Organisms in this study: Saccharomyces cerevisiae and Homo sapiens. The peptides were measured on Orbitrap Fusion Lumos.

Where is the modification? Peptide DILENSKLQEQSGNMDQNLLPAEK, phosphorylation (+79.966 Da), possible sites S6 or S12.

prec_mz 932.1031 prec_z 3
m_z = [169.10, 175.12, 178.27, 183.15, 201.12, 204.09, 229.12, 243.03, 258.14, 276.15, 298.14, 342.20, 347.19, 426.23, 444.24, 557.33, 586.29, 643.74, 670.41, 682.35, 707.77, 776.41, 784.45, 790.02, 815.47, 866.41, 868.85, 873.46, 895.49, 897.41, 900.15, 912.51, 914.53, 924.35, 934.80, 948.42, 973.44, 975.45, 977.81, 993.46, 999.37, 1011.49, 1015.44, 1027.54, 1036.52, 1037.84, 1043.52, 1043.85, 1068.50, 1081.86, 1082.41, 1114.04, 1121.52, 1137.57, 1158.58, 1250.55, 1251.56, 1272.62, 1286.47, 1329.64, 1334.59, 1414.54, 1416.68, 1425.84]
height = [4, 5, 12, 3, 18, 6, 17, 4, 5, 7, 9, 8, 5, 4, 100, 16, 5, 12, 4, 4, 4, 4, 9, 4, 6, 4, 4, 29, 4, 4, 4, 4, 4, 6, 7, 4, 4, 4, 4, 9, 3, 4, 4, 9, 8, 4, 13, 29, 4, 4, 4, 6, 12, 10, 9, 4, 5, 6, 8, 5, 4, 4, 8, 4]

The site turns out to be S6: DILENS[Phospho]KLQEQSGNMDQNLLPAEK. Looking at b8 at 993.46, b9 at 1121.52 and y13 at 1416.68, the match is with S6, not with S12.

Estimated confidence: firm
Annotated peaks: 276.15 -> y2, 347.19 -> y3, 444.24 -> y4, 557.33 -> y5, 670.41 -> y6, 784.45 -> y7, 912.51 -> y8, 1027.54 -> y9, 1158.58 -> y10, 1272.62 -> y11, 1329.64 -> y12, 1416.68 -> y13, 229.12 -> b2, 342.20 -> b3, 993.46 -> b8, 1121.52 -> b9, 1250.55 -> b10, 258.14 -> y2-H2O, 426.23 -> y4-H2O, 895.49 -> b8-H3PO4, 975.45 -> b8-H2O, 1251.56 -> b22-NH3^2, 201.12 -> a2, 169.10 -> int(PA), 298.14 -> int(PAE)